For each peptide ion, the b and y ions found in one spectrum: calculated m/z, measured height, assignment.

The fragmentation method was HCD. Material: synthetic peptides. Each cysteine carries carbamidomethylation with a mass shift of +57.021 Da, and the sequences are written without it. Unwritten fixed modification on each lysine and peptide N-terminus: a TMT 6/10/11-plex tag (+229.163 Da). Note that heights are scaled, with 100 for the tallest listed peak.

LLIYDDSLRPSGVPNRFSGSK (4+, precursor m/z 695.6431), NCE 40
343.254	60	b1
376.276	23	y1
455.769	4	y6^2
456.338	61	b2
463.308	11	y2
487.939	2	y12^3
520.329	30	y3
539.972	2	y13^3
561.317	18	y8^2
569.422	56	b3
577.667	2	y14^3
606.678	65	y15^3
607.361	77	y4
610.851	2	y9^2
639.362	13	y10^2
645.020	44	y16^3
659.882	15	b9^2
676.048	4	b16^3
682.878	16	y11^2
731.404	100	y12^2
737.717	7	y18^3
754.430	33	y5
775.411	7	y19^3
780.435	20	b12^2
809.455	2	y13^2
813.106	15	y20^3
829.969	23	b13^2
847.513	38	b5
878.496	1	b14^2
909.513	4	y15^2
910.531	2	y6
935.517	6	b15^2
962.540	43	b6
967.026	2	y16^2
1024.540	2	y17^2
1049.572	17	b7
1106.071	4	y18^2
1121.626	4	y8
1162.656	7	b8
1219.156	2	y20^2
1461.801	2	y12

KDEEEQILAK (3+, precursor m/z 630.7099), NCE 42
294.218	3	b1^2
351.731	61	b2^2
376.276	49	y1
416.252	23	b3^2
447.313	75	y2
480.774	34	b4^2
545.295	59	b5^2
560.397	63	y3
587.428	6	b1
609.324	100	b6^2
665.866	19	b7^2
673.481	20	y4
702.455	13	b2
722.408	4	b8^2
757.927	2	b9^2
801.540	8	y5
831.498	5	b3
930.582	4	y6
960.540	10	b4
1089.583	19	b5
1188.667	4	y8
1217.641	17	b6
1303.694	3	y9
1330.725	4	b7
1443.810	1	b8

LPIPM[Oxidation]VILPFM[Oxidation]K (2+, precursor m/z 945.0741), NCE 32
343.254	100	b1
376.276	8	y1
440.307	12	b2
523.311	3	y2
553.391	73	b3
668.882	29	y9^2
670.380	1	y3
767.432	57	y4
773.951	10	y11^2
797.479	2	b5
880.516	23	y5
896.548	4	b6
993.600	9	y6
1009.632	7	b7
1092.669	4	y7
1122.716	12	b8
1239.704	1	y8
1336.757	21	y9
1449.841	1	y10
1546.894	15	y11

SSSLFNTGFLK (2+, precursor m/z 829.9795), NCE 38
317.202	37	b1
376.276	100	y1
404.234	28	b2
489.360	51	y2
491.266	69	b3
604.350	75	b4
636.428	21	y3
693.450	51	y4
751.419	56	b5
794.497	34	y5
865.462	42	b6
908.540	36	y6
966.509	16	b7
1023.531	29	b8
1055.609	30	y7
1168.693	7	y8
1170.599	24	b9
1255.725	8	y9
1283.683	12	b10
1342.757	8	y10

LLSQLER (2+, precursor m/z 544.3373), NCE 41
175.119	100	y1
273.156	1	y4^2
304.162	5	y2
343.254	34	b1
417.246	5	y3
456.338	30	b2
543.370	33	b3
545.304	4	y4
632.336	13	y5
671.429	50	b4
745.420	32	y6
784.513	13	b5

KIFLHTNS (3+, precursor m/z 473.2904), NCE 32
106.050	2	y1
220.093	6	y2
294.218	3	b1^2
321.140	2	y3
350.760	7	b2^2
424.294	40	b3^2
458.199	1	y4
480.836	100	b4^2
549.365	34	b5^2
599.889	3	b6^2
700.512	1	b2
847.581	3	b3
960.665	5	b4